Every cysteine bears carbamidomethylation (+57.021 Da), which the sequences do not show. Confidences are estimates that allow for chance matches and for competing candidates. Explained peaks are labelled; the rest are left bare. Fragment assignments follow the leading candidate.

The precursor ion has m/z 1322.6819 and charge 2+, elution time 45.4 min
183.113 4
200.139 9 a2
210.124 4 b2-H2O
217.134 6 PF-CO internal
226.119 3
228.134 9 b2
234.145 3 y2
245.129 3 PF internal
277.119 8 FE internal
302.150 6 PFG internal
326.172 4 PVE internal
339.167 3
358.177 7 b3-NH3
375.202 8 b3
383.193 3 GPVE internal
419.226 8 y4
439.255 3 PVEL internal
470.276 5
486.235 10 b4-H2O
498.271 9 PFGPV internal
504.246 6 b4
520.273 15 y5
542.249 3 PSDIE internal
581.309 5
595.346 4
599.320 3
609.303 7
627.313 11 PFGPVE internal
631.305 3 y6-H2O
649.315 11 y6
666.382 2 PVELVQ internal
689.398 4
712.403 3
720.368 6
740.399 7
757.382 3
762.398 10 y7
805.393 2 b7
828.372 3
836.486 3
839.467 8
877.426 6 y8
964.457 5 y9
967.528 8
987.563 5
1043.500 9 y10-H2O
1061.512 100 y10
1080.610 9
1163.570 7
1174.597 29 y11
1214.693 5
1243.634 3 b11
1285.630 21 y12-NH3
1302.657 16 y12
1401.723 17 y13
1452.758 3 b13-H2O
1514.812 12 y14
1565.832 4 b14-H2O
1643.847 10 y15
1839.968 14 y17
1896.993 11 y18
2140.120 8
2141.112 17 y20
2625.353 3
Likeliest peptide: QVFEPFGPVELVQLPSDIETGQSK
Probability: 0.99
Elemental formula: C120H186N28O39
Theoretical neutral mass: 2643.3432 Da
Mass error: +2.3 ppm
Intensity explained: 79%
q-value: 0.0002
Measured neutral mass: 2643.349 Da

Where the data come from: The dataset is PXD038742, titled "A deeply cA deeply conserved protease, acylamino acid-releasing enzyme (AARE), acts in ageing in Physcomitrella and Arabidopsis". Recorded for this sample: organism: Physcomitrella patens. Peptides were generated by digestion with trypsin. The measurements were made on Q Exactive.